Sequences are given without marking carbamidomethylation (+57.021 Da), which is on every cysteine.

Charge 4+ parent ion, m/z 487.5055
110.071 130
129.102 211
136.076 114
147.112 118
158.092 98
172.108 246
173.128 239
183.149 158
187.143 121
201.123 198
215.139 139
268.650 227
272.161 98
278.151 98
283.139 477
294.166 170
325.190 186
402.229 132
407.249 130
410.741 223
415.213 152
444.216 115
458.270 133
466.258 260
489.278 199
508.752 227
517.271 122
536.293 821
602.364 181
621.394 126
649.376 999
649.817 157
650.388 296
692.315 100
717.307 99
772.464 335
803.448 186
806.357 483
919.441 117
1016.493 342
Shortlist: {"RHLELPGQPLNNYHMK": "99%"}
PTMs: none | Theoretical neutral mass: 1945.9945 Da | Precursor error: -0.8 ppm | Explained intensity: 65% | Cleavages seen: 12 of 15 | Order taken from the database: R1-H2, P6-G7, N12-Y13
Interpreted peaks:
110.071 → Imm-H
129.102 → y1-H2O
136.076 → Imm-Y
147.112 → y1
268.650 → b4^2
278.151 → y2
283.139 → internal PGQ
294.166 → b2
325.190 → b5^2
402.229 → b7^2
407.249 → b3
415.213 → y3
466.258 → b8^2
508.752 → y8^2
536.293 → b4
649.376 → b5
649.817 → y11^2
692.315 → y5
803.448 → b7
806.357 → y6
919.441 → y7
1016.493 → y8

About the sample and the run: Sample species: Homo sapiens. Fragmentation method: HCD.